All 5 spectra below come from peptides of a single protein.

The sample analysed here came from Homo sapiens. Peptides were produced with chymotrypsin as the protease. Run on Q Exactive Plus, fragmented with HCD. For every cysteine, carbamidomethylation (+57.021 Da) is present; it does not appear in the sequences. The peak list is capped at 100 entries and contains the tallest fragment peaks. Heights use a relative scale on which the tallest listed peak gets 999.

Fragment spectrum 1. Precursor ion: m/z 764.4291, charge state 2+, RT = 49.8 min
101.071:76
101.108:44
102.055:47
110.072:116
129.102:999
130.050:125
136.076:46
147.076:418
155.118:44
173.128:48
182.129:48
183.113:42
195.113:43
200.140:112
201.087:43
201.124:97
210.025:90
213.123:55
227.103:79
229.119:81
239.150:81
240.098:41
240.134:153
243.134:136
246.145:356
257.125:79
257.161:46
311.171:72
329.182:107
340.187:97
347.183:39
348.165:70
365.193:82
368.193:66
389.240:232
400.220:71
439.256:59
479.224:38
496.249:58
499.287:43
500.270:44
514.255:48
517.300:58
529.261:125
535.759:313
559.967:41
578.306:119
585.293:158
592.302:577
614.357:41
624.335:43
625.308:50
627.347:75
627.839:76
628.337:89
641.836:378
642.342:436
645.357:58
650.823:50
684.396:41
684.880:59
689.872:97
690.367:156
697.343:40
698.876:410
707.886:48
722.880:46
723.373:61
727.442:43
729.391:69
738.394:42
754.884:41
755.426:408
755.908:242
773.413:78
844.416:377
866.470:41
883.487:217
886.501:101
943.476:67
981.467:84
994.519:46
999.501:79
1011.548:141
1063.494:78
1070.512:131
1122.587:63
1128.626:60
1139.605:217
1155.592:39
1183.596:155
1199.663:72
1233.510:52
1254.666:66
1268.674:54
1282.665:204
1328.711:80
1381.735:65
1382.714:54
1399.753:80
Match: KAEAELLQQQKEL
Assignment confidence: probable, 90%
Could also be: none
Peak annotations:
Imm-Q: 101.071
a1: 101.108
Imm-E: 102.055
b2-H2O: 182.129
b2-NH3: 183.113
b2: 200.140
y2-H2O: 243.134
b3-H2O: 311.171
b3: 329.182
y3: 389.240
b4: 400.220
y4-H2O: 499.287
y4-NH3: 500.270
y4: 517.300
b5: 529.261
b6-H2O: 624.335
y5-H2O: 627.347
b6: 642.342
y5: 645.357
b12-H2O^2: 689.872
b12-NH3^2: 690.367
b12^2: 698.876
b7: 755.426
prec-NH3^2: 755.908
y6: 773.413
b8-NH3: 866.470
b8: 883.487
y7: 886.501
b9-NH3: 994.519
b9: 1011.548
b10-NH3: 1122.587
y9: 1128.626
b10: 1139.605
y10: 1199.663
y11: 1328.711
y12-H2O: 1381.735
y12-NH3: 1382.714
y12: 1399.753

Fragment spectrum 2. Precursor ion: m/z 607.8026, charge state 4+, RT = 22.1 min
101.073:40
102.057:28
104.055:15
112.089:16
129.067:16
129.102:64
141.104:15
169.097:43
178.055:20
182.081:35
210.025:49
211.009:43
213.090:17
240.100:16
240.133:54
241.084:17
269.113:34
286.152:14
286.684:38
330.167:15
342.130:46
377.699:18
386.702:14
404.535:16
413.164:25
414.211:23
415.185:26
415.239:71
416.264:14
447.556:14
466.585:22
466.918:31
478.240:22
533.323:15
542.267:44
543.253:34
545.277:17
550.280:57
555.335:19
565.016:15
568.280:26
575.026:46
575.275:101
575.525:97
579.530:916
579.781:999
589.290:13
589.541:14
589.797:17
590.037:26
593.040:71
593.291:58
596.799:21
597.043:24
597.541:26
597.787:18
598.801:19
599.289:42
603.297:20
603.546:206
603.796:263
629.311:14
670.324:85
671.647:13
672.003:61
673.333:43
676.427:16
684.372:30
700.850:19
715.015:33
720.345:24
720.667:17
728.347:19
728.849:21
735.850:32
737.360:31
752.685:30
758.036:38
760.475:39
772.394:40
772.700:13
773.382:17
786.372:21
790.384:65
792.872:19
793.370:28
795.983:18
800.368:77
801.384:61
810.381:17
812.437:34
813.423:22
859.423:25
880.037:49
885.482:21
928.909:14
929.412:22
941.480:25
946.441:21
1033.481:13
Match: REEQQRQQQQMEQERQRL
Assignment confidence: secure, 99%
Could also be: none
Peak annotations:
Imm-M: 104.055
b2: 286.152
y4^2: 286.684
b9^3: 404.535
b6^2: 414.211
y6^2: 415.239
y3: 416.264
b7^2: 478.240
b8^2: 542.267
b4: 543.253
y8^2: 545.277
y4-NH3: 555.335
b9-NH3^2: 597.787
prec-H2O^4: 603.297
prec-NH3^4: 603.546
prec-NH3^4 13C: 603.796
y14^3: 629.311
b10^2: 670.324
b15^3: 671.647
y15^3: 672.003
y10^2: 673.333
y5-NH3: 684.372
y16^3: 715.015
y11-H2O^2: 728.347
y11-NH3^2: 728.849
b11^2: 735.850
y11^2: 737.360
y17^3: 758.036
y12-NH3^2: 792.872
y12-NH3^2 13C: 793.370
b12^2: 800.368
y12^2: 801.384
b6-NH3: 810.381
y6-NH3: 812.437
b14^2: 928.909
b14^2 13C: 929.412
y7-NH3: 941.480

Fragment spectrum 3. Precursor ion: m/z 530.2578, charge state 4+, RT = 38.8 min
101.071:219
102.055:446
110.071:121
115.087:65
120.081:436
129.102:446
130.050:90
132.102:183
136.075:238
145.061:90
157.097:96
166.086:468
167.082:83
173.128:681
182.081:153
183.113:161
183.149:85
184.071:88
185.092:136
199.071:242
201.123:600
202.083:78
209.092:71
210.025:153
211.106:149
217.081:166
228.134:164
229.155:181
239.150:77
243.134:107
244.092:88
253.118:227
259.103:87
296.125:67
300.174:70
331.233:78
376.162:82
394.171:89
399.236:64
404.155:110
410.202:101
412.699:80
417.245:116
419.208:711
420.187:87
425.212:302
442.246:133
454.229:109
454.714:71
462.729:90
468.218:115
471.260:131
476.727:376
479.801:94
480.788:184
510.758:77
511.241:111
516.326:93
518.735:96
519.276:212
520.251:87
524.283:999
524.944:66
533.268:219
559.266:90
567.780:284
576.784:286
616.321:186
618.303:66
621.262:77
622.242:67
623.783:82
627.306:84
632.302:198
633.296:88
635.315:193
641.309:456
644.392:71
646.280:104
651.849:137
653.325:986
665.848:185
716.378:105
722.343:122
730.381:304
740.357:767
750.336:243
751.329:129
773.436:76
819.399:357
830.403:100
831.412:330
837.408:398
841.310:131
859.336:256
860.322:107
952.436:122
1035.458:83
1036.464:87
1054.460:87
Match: LNKDTHDQLSEPSEVRSY
Assignment confidence: secure, 99%
Could also be: none
Peak annotations:
Imm-Q: 101.071
Imm-E: 102.055
Imm-H: 110.071
Imm-Y: 136.075
int PS-CO: 157.097
int PS-H2O: 167.082
int LS-CO: 173.128
y1: 182.081
int LS-H2O: 183.113
int PS: 185.092
int DT-H2O: 199.071
int LS: 201.123
b2-NH3: 211.106
int DT: 217.081
b2: 228.134
int DQ: 244.092
y7-H2O^2: 410.202
b7^2: 412.699
y7^2: 419.208
y3: 425.212
b4-NH3: 454.229
b8-NH3^2: 468.218
b4: 471.260
b8^2: 476.727
y9-NH3^2: 518.735
y4: 524.283
b9^2: 533.268
b10-H2O^2: 567.780
b10^2: 576.784
b11-H2O^2: 632.302
y5-H2O: 635.315
b11^2: 641.309
y5: 653.325
y6-H2O: 722.343
y6: 740.357
y7-H2O: 819.399
y7: 837.408
y9-NH3: 1036.464

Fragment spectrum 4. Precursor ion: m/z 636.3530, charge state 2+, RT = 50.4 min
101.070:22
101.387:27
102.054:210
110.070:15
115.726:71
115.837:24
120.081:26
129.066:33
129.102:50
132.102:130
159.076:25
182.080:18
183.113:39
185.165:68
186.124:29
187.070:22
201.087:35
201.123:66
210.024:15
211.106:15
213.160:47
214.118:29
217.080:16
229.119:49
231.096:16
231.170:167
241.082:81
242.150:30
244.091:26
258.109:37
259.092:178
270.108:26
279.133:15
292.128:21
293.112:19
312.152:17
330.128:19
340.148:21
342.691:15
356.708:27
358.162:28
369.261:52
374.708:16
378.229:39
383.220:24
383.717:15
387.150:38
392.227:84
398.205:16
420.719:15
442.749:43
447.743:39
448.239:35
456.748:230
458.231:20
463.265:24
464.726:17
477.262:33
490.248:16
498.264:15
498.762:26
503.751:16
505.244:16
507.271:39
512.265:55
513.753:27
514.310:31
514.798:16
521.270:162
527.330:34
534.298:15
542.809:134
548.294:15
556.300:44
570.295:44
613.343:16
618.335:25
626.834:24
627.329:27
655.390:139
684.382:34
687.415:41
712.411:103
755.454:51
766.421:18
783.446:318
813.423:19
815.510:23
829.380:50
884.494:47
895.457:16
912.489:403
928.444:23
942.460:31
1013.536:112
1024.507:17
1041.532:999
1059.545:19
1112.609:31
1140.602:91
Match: VIRGTQGAEEVL
Assignment confidence: secure, 99%
Could also be: none
Peak annotations:
Imm-Q: 101.070
Imm-E: 102.054
int GA: 129.066
y1: 132.102
int GT: 159.076
a2: 185.165
int AE: 201.087
int EV-CO: 201.123
int EV-H2O: 211.106
b2: 213.160
int EV: 229.119
int EE-CO: 231.096
y2: 231.170
int EE-H2O: 241.082
int GAE: 258.109
int EE: 259.092
int AEE: 330.128
int EEV-H2O: 340.148
b7^2: 356.708
int EEV: 358.162
b3: 369.261
b8-H2O^2: 383.220
b8-NH3^2: 383.717
int GAEE: 387.150
b8^2: 392.227
b9-H2O^2: 447.743
b9-NH3^2: 448.239
b9^2: 456.748
b10-H2O^2: 512.265
b10^2: 521.270
b5: 527.330
b6: 655.390
b7: 712.411
a8: 755.454
b8-NH3: 766.421
b8: 783.446
a9: 884.494
b9-NH3: 895.457
b9: 912.489
a10: 1013.536
b10-NH3: 1024.507
b10: 1041.532
y10: 1059.545
a11: 1112.609
b11: 1140.602

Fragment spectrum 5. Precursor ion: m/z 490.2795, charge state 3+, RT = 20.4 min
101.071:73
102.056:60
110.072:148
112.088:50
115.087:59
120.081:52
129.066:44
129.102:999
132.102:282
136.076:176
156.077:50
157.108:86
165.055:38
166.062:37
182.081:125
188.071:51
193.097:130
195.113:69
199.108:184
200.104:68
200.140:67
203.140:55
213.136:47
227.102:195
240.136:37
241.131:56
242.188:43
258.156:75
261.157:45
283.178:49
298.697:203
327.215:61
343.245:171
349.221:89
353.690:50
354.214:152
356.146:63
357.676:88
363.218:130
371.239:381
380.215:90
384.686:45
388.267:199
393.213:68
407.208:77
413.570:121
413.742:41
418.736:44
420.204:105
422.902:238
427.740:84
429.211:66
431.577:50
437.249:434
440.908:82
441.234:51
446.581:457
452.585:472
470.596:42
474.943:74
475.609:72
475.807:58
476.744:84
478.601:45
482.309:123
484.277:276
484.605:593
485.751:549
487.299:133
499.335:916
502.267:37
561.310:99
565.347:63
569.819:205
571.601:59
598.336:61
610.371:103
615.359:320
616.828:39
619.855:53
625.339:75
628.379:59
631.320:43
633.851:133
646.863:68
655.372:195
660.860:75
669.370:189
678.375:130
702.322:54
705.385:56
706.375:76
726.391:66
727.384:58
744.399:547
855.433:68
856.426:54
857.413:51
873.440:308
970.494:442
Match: RTLKPEEQRQAL
Assignment confidence: secure, 99%
Could also be: none
Peak annotations:
Imm-Q: 101.071
Imm-E: 102.056
Imm-R-NH3: 112.088
y1: 132.102
int PE-CO: 199.108
int QA: 200.104
y2: 203.140
int PE: 227.102
b2-NH3: 241.131
int LK: 242.188
b2: 258.156
b5^2: 298.697
a3: 343.245
b3-NH3: 354.214
int PEE: 356.146
b6^2: 363.218
b3: 371.239
b7-H2O^2: 418.736
b7^2: 427.740
y8-H2O^2: 476.744
b4-NH3: 482.309
prec-H2O^3: 484.277
prec-NH3^3: 484.605
y8^2: 485.751
y4: 487.299
b4: 499.335
b9-NH3^2: 561.310
b9^2: 569.819
y5-NH3: 598.336
y5: 615.359
b10-NH3^2: 625.339
b10^2: 633.851
b11-NH3^2: 660.860
b11^2: 669.370
y6-H2O: 726.391
y6: 744.399
y7-H2O: 855.433
y7: 873.440
y8: 970.494

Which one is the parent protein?
Plectin (PLEC, Q15149).